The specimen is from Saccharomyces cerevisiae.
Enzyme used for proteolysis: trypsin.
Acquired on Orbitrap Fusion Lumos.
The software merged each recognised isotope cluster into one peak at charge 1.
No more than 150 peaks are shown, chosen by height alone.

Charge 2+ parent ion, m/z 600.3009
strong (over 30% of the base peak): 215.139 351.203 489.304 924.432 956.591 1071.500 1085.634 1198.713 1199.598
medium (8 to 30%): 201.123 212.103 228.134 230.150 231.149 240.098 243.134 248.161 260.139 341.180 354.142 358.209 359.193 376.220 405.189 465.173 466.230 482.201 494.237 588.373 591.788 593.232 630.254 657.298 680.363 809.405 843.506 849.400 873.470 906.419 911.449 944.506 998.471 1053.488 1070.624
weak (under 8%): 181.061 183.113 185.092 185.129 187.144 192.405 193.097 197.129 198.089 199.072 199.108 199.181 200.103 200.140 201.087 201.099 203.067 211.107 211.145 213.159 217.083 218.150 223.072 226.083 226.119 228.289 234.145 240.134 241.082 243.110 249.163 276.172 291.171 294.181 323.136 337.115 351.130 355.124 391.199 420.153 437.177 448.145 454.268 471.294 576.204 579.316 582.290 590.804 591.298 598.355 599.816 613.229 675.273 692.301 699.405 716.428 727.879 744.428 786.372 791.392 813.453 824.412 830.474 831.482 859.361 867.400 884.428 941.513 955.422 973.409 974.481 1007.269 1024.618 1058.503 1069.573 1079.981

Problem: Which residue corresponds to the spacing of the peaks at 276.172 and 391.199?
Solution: The gap is 115.027, which matches aspartate (D), residue mass 115.027.

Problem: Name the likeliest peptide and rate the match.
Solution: KFDETIDGFK, probability 99%

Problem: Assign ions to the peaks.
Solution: y2 +FK (294.181); y3 +G (351.203); y4 +D (466.230); y5 +I (579.316); y6 +T (680.363); y7 +E (809.405); y8 +D (924.432); y9 +F (1071.500); b2 +KF (276.172); b3 +D (391.199); b7 (849.400); b8 +G (906.419); b9 +F (1053.488); y7-18 (791.392); p-18^2+ (591.298); p-17^2+ (591.788); p (1199.598)

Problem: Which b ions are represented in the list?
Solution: b2, b3, b7, b8 and b9.